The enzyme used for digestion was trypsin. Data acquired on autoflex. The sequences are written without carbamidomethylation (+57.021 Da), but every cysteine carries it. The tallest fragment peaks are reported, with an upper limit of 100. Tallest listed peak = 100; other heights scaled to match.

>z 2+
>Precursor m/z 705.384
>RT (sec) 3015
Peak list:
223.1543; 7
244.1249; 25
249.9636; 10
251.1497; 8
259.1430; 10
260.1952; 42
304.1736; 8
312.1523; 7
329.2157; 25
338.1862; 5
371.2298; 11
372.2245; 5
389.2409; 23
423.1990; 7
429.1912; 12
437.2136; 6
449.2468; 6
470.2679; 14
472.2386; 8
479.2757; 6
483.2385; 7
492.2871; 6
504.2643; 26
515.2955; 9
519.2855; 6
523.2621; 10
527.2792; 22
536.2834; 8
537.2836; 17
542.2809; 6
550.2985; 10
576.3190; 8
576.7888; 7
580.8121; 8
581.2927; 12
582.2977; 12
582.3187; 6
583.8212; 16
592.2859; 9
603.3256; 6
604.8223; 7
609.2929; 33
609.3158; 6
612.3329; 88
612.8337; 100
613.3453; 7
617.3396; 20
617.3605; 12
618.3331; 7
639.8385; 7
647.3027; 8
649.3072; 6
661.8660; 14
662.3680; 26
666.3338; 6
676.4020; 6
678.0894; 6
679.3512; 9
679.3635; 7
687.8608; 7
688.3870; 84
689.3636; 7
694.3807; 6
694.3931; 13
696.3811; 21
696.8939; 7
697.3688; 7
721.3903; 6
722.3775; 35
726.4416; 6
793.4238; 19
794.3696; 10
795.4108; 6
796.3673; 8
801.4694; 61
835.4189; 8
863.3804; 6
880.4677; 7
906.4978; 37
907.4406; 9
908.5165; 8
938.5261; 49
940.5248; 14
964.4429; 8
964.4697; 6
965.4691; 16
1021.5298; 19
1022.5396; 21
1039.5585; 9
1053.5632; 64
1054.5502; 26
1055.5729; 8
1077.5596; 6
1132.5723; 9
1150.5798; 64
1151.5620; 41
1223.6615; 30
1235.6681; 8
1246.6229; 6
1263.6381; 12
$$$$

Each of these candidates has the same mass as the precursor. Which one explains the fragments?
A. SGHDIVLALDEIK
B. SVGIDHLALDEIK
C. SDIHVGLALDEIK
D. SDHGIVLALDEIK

B, sequence SVGIDHLALDEIK. Totals of matched b and y ions: 14 for A, 21 for B, 15 for C and 14 for D.

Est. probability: 99%
What each peak is: {"y2": 260.1952, "y3": 389.2409, "y4": 504.2643, "y6": 688.3870, "y7": 801.4694, "y8": 938.5261, "y9": 1053.5632, "y9++": 527.2792, "y10++": 583.8212, "y11": 1223.6615, "y11++": 612.3329, "y12++": 661.8660, "b3": 244.1249, "b5": 472.2386, "b6": 609.2929, "b7": 722.3775, "b8": 793.4238, "b9": 906.4978, "b10": 1021.5298, "b11": 1150.5798, "b12": 1263.6381, "y3-H2O": 371.2298, "y11-H2O++": 603.3256, "b11-H2O": 1132.5723, "a7": 694.3807, "p-H2O++": 696.3811, "internal HL-CO": 223.1543, "internal HL": 251.1497, "internal GIDH": 423.1990, "internal DHLA": 437.2136, "y11++ M+1": 612.8337, "b10 M+1": 1022.5396}